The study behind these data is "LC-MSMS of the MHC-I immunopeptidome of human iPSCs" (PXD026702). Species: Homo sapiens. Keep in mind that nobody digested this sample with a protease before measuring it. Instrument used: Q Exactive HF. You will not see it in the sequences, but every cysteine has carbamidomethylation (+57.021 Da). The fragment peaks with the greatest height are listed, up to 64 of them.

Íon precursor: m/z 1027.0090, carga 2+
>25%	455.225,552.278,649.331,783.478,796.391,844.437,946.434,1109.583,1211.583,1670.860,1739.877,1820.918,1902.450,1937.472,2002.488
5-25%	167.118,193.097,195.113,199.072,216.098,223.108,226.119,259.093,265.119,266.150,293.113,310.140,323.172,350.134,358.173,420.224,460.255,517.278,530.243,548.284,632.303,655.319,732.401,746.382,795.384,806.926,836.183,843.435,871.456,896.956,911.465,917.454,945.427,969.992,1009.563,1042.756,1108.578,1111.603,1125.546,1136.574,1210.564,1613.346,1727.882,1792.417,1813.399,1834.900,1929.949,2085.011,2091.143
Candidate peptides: {"GVAGMPPFGMPPAPPPPPPQN": "good, 90%"}
Mods: none
Molecular formula: C95H141N23O24S2
Monoisotopic mass: 2051.9961 Da
Mass error: +3.6 ppm
Share of listed intensity explained: 29%
Bonds covered: 7 of 20
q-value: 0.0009
Protein: Splicing factor 1 (SF1, Q15637)
Protein positions: 619-639
Protein's organism: Homo sapiens
Observed mass: 2052.003 Da
Order taken from the database: G1-M10, P11-A13, P19-N21
Fragment annotation:
649.331  y6+
455.225  y4+
552.278  y5+
843.435  y8+
1108.578  y11+
945.427  b10+
746.382  y7+
358.173  y3+
530.243  internal PPFGM
323.172  internal PPQ
517.278  internal PPPPQ
632.303  y6-NH3+
420.224  internal PPPQ
460.255  internal PPAPP
1210.564  b13+
266.150  internal PPA